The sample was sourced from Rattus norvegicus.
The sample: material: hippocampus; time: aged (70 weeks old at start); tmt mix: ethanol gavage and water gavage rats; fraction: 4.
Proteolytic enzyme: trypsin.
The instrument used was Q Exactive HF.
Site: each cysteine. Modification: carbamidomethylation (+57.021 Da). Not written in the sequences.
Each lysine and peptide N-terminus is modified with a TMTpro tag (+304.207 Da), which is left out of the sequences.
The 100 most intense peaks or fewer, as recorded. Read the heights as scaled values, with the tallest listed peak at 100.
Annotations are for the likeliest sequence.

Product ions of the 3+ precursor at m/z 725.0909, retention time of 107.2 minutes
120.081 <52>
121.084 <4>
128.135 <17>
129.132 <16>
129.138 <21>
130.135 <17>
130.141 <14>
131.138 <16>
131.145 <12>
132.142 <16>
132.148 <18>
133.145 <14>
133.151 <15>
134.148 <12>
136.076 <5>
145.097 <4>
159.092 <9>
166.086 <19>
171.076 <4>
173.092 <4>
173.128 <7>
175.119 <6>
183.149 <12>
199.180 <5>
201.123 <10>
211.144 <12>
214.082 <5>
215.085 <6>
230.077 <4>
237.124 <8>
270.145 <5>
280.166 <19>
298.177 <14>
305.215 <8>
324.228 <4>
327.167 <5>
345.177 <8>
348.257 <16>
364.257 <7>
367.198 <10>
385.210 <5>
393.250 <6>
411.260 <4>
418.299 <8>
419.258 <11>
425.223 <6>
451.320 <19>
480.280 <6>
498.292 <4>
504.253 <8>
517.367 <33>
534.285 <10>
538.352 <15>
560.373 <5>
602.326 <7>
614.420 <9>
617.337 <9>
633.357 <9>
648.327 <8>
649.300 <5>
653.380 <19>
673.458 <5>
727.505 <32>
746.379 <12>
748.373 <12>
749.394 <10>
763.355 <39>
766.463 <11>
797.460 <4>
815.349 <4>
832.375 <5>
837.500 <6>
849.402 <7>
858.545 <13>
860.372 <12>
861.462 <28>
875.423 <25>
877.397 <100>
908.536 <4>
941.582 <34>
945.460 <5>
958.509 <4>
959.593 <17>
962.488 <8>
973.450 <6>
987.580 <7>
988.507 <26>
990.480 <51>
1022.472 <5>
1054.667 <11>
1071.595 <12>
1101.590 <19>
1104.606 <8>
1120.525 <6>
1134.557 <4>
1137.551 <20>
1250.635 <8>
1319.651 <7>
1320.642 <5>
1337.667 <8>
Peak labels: 175.119 -> y1 +R, 504.253 -> y5, 617.337 -> y6 +L, 746.379 -> y7 +E, 875.423 -> y8 +E, 988.507 -> y9 +L, 1101.590 -> y10 +L, 418.299 -> b1 +L, 517.367 -> b2 +V, 614.420 -> b3 +P, 727.505 -> b4 +I, 858.545 -> b5 +M, 959.593 -> b6 +T, 941.582 -> b6-H2O, 1054.667 -> b7-H2O, 305.215 -> whole tag, 128.135 -> reporter ion, 129.132 -> reporter ion, 129.138 -> reporter ion, 130.135 -> reporter ion, 130.141 -> reporter ion, 131.138 -> reporter ion, 131.145 -> reporter ion, 132.142 -> reporter ion, 132.148 -> reporter ion, 133.145 -> reporter ion, 133.151 -> reporter ion, 134.148 -> reporter ion
Putative peptide: LVPIMTILLEELNASGR
Est. probability: 99%
Chemical formula: C91[13C]7H170N22[15N]2O28S | Theoretical neutral mass: 2172.2513 Da | Mass error: -0.2 ppm | Bonds covered: 13 of 16 | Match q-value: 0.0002 | Protein match: NPR2-like, GATOR1 complex subunit (Nprl2, A0A8I5Y165) | Residues: 128-144 | Taxon: Rattus norvegicus